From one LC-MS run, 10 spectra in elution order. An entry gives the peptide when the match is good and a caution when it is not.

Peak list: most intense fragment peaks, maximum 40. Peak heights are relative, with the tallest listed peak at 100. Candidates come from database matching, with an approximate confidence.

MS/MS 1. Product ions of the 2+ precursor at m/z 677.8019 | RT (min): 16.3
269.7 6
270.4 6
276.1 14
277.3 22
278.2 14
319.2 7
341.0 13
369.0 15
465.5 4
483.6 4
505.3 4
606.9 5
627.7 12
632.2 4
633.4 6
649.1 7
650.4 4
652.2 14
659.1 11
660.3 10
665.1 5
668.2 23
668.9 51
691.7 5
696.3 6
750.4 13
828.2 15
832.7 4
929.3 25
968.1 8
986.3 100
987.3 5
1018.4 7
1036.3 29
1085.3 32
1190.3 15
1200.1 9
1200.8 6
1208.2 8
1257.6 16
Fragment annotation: 986.3 y9, 668.9 parent-18^2+, 1085.3 y10, 1036.3 b10, 929.3 y8, 668.2 y6, 828.2 y7, 1190.3 b12-18, 369.0 b4, 341.0 a4, 659.1 a7, 1208.2 b12, 319.2 y3, 987.3 y9 13C, 505.3 y5
Hits:
#1 PGDVGTC[+57.0215]YADATK, probability 99%
Matched intensity: 62%

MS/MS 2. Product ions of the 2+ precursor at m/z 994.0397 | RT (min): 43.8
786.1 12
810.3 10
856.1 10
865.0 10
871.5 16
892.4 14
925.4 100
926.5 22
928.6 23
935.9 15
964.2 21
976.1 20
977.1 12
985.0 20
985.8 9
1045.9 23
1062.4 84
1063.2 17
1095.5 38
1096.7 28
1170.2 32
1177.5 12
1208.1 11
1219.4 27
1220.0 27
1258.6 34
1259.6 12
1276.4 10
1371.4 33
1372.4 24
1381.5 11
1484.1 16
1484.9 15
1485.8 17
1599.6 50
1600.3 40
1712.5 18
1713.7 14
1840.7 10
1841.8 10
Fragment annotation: 925.4 b7, 1062.4 y9, 1599.6 b13, 1095.5 b9, 1258.6 b10, 1371.4 b11, 1096.7 b9 13C, 1372.4 b11 13C, 926.5 b7 13C, 964.2 b8-18, 985.0 parent-18^2+, 1063.2 y9 13C, 892.4 y7, 1177.5 y10, 1259.6 b10 13C, 856.1 y14^2+, 810.3 b6, 1841.8 b15 13C, 1840.7 b15
Hits:
#1 YIFTERN[+0.9840]GIYIIDLQK, probability 99%
Matched intensity: 59%

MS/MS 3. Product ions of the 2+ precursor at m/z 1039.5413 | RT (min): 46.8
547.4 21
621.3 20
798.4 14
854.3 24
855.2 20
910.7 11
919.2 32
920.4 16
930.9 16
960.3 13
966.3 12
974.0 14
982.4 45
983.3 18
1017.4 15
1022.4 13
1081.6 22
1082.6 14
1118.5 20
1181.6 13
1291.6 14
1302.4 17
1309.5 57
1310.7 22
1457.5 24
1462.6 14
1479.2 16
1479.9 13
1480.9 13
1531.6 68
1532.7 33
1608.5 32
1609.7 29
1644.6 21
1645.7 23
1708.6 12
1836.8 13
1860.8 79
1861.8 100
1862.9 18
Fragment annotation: 1861.8 b17 13C, 1860.8 b17, 1531.6 b14, 1309.5 y12, 1532.7 b14 13C, 919.2 y17^2+, 1608.5 y15, 854.3 y16^2+, 1645.7 b15 13C, 1310.7 y12 13C, 1644.6 b15, 547.4 y5, 1118.5 b10, 1302.4 b12, 1291.6 y12-18, 974.0 y18-18^2+, 1462.6 y14-17, 1480.9 y14 13C, 1479.9 y14, 960.3 y9, 1836.8 y17
Hits:
#1 IQEVEGIEVVAINDLTDAK with a sodium ion in place of a proton (+21.982 Da) (unlocalised), probability 90%

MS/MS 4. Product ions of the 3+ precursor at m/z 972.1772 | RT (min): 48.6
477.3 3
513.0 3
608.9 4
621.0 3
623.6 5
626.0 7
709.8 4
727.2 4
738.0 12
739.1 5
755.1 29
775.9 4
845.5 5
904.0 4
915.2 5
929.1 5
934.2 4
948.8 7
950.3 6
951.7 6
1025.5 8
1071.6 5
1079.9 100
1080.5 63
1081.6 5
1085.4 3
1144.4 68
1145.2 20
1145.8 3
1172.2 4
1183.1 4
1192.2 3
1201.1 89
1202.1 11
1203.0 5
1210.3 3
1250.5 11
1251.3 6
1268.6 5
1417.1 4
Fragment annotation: 1079.9 y21^2+, 1201.1 y23^2+, 1144.4 y22^2+, 755.1 b7, 1250.5 y24^2+, 1192.2 y23-18^2+
Hits:
#1 GLNEVLEPSQTAQIALETMAGKGTEIGR isolated at M+1, probability 60%

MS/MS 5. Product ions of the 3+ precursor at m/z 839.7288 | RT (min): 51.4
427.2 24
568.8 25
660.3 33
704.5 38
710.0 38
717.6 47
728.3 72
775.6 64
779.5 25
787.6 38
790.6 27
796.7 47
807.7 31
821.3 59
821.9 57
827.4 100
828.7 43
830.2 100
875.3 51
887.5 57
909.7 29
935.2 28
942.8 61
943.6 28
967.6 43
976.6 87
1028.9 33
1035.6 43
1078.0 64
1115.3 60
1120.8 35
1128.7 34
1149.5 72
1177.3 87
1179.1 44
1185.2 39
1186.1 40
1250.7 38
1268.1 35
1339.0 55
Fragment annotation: 976.6 b17^2+, 728.3 y6, 821.9 b15-18^2+, 967.6 b17-18^2+, 787.6 b14^2+
Hits:
#1 TDNQGLFEYSLASFSQYGM[+15.9949]TLK isolated at M+1, probability 60%

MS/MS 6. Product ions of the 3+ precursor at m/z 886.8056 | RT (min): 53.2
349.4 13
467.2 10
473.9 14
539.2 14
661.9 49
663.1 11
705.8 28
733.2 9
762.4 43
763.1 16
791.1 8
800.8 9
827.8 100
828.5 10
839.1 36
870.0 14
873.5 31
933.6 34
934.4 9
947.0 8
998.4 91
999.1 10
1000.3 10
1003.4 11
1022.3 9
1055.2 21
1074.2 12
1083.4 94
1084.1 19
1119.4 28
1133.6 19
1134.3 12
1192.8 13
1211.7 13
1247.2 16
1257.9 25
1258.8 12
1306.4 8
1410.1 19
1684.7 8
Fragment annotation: 827.8 y15^2+, 1083.4 y20^2+, 998.4 y18^2+, 661.9 b7, 762.4 y14^2+, 839.1 y23^3+, 933.6 y17^2+, 873.5 y8, 1119.4 y21^2+, 705.8 y13^2+, 1257.9 y23^2+, 1055.2 y19^2+, 763.1 a8, 473.9 b5-18, 1134.3 b11, 1003.4 b10, 663.1 b7 13C, 999.1 b19^2+, 791.1 b8
Hits:
#1 AAYDAGIEVIMIPDLIVPDDEAKAK isolated at M+1, probability 90%
Matched intensity: 72%

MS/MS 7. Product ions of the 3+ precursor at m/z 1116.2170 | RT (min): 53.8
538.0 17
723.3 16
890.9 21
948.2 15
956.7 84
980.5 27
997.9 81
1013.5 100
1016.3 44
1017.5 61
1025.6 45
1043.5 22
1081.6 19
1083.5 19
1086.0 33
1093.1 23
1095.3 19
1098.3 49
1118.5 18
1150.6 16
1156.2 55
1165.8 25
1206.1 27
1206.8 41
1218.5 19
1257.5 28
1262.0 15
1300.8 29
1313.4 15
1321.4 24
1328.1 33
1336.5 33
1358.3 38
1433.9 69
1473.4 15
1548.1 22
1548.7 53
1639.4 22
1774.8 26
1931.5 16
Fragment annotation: 956.7 y19^2+, 1433.9 b30^2+, 1017.5 b22^2+, 1548.7 b17, 1098.3 b23^2+, 1016.3 b11, 1336.5 y27^2+, 1086.0 y21^2+, 1300.8 y26^2+, 1206.1 y24-18^2+, 1165.8 y23^2+, 1321.4 b14, 890.9 y17-17^2+ or y17-18^2+, 1118.5 b24-18^2+ or b24-17^2+, 1150.6 y11, 1313.4 y12
Hits:
#1 TLMGDGVATAVSAFIGGPANTTYGENTGVIGM[+15.9949]TR isolated at M+1, probability 60%
#2 TLMGDGVATAVSAFIGGPAN[+0.9840]TTYGENTGVIGM[+15.9949]TR, probability 25%
The 1 Da shift has two readings: isotope or deamidation.

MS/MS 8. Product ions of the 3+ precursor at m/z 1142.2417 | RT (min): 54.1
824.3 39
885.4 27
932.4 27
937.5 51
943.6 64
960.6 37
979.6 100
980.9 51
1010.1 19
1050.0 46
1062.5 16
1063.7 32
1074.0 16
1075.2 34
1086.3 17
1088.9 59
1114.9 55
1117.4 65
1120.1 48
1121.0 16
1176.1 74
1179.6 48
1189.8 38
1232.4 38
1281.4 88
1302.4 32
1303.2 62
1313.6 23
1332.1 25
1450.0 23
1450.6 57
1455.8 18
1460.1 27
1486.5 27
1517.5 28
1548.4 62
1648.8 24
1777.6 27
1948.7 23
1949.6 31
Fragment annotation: 1176.1 b22^2+, 1117.4 y20^2+, 1303.2 y11 or y23^2+, 1088.9 y19^2+, 1450.6 y12, 824.3 b16^2+, 1232.4 b23^2+, 960.6 y8, 1949.6 y17, 1517.5 y28^2+, 1777.6 y15, 1332.1 y24^2+, 1648.8 y14
Hits:
#1 M[+15.9949]LEEGKGGIC[+57.0215]VGVKGDEVVFN[+0.9840]DIIDTLENQK isolated at M+1, probability 55%
#2 M[+15.9949]LEEGKGGIC[+57.0215]VGVKGDEVVFNDIIDTLENQK isolated at M+2, probability 30%
The 1 Da shift has two readings: isotope or deamidation.

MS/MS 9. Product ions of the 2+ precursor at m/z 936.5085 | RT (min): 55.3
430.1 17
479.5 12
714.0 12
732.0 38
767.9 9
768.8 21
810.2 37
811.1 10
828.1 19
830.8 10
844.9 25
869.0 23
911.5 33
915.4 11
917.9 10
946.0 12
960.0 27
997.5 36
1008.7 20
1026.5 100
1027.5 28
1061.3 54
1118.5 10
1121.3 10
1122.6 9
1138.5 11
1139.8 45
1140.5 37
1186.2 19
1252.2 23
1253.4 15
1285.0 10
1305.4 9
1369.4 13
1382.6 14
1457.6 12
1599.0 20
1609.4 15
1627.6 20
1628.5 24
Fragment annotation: 1026.5 y9, 1061.3 b10, 1139.8 y10, 732.0 b7, 1140.5 b11-18, 810.2 y7, 911.5 y8, 1027.5 y9 13C, 1628.5 b15 13C, 1627.6 b15, 430.1 y3, 714.0 b7-18, 811.1 y7 13C
Hits:
#1 IGGDFELLDTPGILWPK isolated at M+1, probability 90%
Matched intensity: 52%

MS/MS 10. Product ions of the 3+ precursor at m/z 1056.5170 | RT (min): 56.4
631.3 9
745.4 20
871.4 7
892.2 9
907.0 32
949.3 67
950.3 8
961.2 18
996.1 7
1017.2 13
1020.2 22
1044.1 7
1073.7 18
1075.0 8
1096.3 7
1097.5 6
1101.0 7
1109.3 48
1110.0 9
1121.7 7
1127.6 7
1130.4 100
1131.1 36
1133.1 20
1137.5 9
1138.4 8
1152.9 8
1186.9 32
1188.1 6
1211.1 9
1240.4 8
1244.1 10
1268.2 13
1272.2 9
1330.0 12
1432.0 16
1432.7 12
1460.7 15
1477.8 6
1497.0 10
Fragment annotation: 1130.4 y21^2+, 949.3 y8, 1109.3 b21^2+, 1186.9 y22^2+, 907.0 b8, 1020.2 y9, 745.4 y6, 1073.7 b20^2+ or y20-17^2+, 961.2 b18^2+, 1432.0 b27^2+, 1460.7 y27^2+, 1330.0 y25^2+, 1497.0 b28^2+, 1244.1 y23^2+, 631.3 y5, 892.2 y7, 1272.2 y24^2+, 950.3 y8 13C, 1121.7 y21-18^2+
Hits:
#1 DMDFDGLIPALSTGKIDMIIAGM[+15.9949]NPTEER isolated at M+1, probability 99%
Matched intensity: 68%

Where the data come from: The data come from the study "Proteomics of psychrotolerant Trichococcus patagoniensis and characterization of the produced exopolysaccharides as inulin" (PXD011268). The sample is from Trichococcus patagoniensis. Proteins were subjected to digestion with trypsin. The instrument in this experiment was LTQ Orbitrap; ions were fragmented by CID. Expect fragment mass errors of up to 0.5 m/z.